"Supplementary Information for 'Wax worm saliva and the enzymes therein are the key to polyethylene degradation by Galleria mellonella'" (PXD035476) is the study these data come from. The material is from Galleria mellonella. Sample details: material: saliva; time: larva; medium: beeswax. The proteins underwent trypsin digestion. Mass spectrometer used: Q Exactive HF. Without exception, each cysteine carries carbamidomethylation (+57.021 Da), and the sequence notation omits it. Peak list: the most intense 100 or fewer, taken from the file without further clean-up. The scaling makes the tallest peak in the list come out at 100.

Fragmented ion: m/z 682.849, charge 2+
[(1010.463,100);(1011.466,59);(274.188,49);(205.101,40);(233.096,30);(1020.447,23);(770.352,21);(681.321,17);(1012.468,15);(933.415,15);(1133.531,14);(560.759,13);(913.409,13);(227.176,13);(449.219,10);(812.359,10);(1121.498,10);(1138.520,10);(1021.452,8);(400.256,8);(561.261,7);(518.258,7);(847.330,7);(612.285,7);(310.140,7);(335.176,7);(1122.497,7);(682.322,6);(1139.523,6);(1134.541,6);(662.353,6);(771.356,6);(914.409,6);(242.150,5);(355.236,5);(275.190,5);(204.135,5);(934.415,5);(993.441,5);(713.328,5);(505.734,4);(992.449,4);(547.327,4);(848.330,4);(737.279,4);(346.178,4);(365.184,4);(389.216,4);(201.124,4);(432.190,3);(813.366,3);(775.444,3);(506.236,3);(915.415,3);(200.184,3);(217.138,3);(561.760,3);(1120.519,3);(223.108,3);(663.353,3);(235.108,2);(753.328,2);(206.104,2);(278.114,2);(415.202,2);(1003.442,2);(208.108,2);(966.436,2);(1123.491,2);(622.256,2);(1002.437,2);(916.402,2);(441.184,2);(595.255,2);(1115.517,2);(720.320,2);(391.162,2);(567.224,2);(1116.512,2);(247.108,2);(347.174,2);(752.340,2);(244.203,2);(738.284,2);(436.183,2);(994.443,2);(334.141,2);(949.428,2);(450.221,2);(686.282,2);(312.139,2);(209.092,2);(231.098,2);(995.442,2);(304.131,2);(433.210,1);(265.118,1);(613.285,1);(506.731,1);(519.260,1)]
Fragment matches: 274.19 -> y2 +VR | 389.22 -> y3 +D | 518.26 -> y4 +E | 812.36 -> y6 +MY | 913.41 -> y7 +T | 1010.46 -> y8 +P | 505.73 -> y8++ | 1138.52 -> y9 +Q | 227.18 -> b2 +IL | 355.24 -> b3 +Q | 992.45 -> y8-H2O | 993.44 -> y8-NH3 | 1120.52 -> y9-H2O | 1121.50 -> y9-NH3 | 560.76 -> y9-H2O++ | 205.10 -> int TM-CO | 233.10 -> int TM | 242.15 -> int LQ | 622.26 -> int PTMYE | 737.28 -> int PTMYED | 206.10 -> int TM-CO M+1 | 275.19 -> y2 M+1 | 506.24 -> y8++ M+1 | 519.26 -> y4 M+1 | 561.26 -> y9-H2O++ M+1 | 561.76 -> y9-H2O++ M+2 | 738.28 -> int PTMYED M+1 | 813.37 -> y6 M+1 | 914.41 -> y7 M+1 | 915.42 -> y7 M+2 | 994.44 -> y8-NH3 M+1 | 995.44 -> y8-NH3 M+2 | 1011.47 -> y8 M+1 | 1012.47 -> y8 M+2 | 1122.50 -> y9-NH3 M+1 | 1123.49 -> y9-NH3 M+2 | 1139.52 -> y9 M+1
Likeliest peptide: ILQPTMYEDVR
Match confidence: near certain
Runners-up: none in contention
Modifications: none; Chemical formula: C60H97N15O19S; Monoisotopic mass: 1363.6806 Da; Share of listed intensity explained: 62%; Bond coverage: 7 of 10; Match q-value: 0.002; Neutral mass: 1363.683 Da; Specificity: one end was not made by the enzyme; Order not fixed by the main ion series: M6-Y7, V10-R11